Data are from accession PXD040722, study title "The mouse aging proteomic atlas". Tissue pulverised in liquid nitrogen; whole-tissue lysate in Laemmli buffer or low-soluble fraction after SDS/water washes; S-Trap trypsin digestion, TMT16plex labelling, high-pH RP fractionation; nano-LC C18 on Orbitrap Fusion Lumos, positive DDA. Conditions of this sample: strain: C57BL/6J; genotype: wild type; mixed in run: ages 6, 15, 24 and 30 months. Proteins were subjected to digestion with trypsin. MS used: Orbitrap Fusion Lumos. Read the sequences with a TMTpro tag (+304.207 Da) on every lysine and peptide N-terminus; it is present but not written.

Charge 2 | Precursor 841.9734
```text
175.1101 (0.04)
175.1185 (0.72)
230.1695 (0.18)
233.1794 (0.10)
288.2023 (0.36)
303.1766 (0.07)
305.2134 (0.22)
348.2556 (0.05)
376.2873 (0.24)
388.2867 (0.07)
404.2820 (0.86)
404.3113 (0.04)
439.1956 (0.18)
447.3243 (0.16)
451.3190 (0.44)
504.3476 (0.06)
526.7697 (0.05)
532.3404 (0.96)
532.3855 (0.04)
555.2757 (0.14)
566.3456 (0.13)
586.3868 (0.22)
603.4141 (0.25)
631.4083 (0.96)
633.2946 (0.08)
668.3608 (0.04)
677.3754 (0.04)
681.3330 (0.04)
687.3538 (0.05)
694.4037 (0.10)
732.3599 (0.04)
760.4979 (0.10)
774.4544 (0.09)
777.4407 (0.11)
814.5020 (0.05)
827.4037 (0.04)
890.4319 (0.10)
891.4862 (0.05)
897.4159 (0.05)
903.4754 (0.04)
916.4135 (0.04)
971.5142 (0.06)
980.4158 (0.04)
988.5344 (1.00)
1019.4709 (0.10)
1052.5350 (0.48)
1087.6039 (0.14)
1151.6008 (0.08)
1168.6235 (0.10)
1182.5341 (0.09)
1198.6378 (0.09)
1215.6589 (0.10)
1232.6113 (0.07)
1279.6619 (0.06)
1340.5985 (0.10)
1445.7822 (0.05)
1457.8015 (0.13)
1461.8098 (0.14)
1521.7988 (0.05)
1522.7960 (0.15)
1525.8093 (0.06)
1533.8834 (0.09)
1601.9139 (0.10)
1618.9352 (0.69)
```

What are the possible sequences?
VQVPNM(ox)QDK
Certainty: 99%

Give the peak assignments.
451.32 y1, 566.35 y2, 694.40 y3, 1052.54 y6, 526.77 y6++, 1151.60 y7, 1279.66 y8, 404.28 b1, 532.34 b2, 631.41 b3, 677.38 y3-NH3, 777.44 y4-CH4SO, 891.49 y5-CH4SO, 988.53 y6-CH4SO, 1087.60 y7-CH4SO, 1215.66 y8-CH4SO, 1168.62 b8-CH4SO, 376.29 a1, 504.35 a2, 603.41 a3, 305.21 intact tag